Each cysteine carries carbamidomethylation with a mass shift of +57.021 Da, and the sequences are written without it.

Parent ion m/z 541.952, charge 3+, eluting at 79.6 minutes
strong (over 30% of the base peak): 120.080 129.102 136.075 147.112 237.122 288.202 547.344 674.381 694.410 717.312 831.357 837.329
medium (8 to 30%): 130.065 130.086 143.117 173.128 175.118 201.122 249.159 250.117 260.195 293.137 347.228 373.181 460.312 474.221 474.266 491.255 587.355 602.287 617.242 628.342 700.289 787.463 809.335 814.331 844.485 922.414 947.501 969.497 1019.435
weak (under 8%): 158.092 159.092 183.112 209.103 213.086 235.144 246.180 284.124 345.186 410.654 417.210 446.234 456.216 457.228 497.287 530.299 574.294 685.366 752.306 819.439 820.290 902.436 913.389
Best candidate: RSETQDNVFSLSLK (99%)
Calculated mass: 1622.8264 Da | Share of listed intensity explained: 39% | Species: Mytilus edulis
Ions assigned:
ion	m/z
immonium F	120.080
y1-H2O	129.102
y1-NH3	130.086
y1	147.112
y2	260.195
b5-NH3++	293.137
a3	345.186
y3	347.228
b3	373.181
b4-H2O	456.216
y4	460.312
y5	547.344
a5	574.294
b5	602.287
y6	694.410
b6-NH3	700.289
b6	717.312
b7-NH3	814.331
b7	831.357
b8-NH3	913.389

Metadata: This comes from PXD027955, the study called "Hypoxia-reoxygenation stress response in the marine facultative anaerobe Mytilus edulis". The sample was taken from Mytilus edulis. The study tests how isolated mitochondria of the blue mussel respond to acute hypoxia-reoxygenation stress (10 min anoxia then 15 min reoxygenation) compared with normoxic controls. Enriched mitochondrial phosphoproteins were analysed by label-free LC-MS/MS in five biological replicates per condition. Sample conditions: material: digestive gland mitochondria; extract: phosphoprotein enrichment; treatment: normoxic control. The protease here was trypsin. What were the spectra measured on? Q Exactive.